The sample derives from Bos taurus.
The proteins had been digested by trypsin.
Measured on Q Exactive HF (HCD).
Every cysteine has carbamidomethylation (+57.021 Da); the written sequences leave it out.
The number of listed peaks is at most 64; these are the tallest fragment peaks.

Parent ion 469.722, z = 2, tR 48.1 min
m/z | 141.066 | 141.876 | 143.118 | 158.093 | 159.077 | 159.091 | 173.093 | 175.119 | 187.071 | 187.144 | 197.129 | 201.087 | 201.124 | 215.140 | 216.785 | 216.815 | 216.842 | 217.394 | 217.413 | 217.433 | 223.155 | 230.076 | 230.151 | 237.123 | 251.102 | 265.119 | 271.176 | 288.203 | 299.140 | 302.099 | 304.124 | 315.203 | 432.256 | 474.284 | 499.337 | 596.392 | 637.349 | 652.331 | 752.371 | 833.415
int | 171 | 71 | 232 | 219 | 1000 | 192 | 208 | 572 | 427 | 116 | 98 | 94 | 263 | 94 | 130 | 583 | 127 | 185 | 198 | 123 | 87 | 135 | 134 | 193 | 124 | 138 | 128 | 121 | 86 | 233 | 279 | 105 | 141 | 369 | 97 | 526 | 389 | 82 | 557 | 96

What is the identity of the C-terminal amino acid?
R (arginine).

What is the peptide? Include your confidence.
DADYWLR [near certain, 99%]

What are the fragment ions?
mz,ion
158.093,y_1-17
159.077,a_2
159.091,imm. W
175.119,y_1
187.071,b_2
271.176,y_2-17
288.203,y_2
302.099,b_3
474.284,y_3
637.349,y_4
752.371,y_5

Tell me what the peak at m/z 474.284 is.
Ion y_3 is the peak at m/z 474.284: the last 3 residues (WLR), charge 1+.

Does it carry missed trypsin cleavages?
No missed sites.

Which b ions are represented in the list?
b2 and b3.